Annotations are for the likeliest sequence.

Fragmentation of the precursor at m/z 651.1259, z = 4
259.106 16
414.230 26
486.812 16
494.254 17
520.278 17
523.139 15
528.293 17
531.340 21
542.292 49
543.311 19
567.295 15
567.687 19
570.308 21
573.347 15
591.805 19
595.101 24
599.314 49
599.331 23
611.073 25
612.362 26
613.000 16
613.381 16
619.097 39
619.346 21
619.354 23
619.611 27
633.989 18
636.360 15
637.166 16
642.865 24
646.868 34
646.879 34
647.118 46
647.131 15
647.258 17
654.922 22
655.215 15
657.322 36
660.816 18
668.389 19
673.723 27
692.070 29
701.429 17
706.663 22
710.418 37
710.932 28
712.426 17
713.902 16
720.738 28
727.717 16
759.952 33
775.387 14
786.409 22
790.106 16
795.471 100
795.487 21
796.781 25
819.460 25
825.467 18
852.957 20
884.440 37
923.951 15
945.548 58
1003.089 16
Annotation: 542.292 = b10²⁺ | 573.347 = y15³⁺ | 599.314 = b5 | 646.868 = prec-NH3⁴⁺ | 647.118 = prec-NH3⁴⁺ iso1 | 668.389 = y18³⁺ | 692.070 = y19³⁺ | 710.418 = y12²⁺ | 759.952 = y13²⁺ | 795.471 = y14²⁺ | 884.440 = b8 | 945.548 = y17²⁺
Rank 1: RIEEALGDKAVFAGRKFRNPKAK
Estimated confidence: 90%
Molecular formula: C116H193N37O31
Monoisotopic mass: 2600.4663 Da
Precursor mass error: +3.1 ppm
Matched intensity: 32%
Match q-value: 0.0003
Organism: Mus musculus

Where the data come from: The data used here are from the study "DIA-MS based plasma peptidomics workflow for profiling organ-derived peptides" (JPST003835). The sample derives from Mus musculus. The sample: material: muscle; extract: endogenous peptide extract. Data were acquired on peptides that had not been treated with a protease. For these measurements the instrument was timsTOF HT.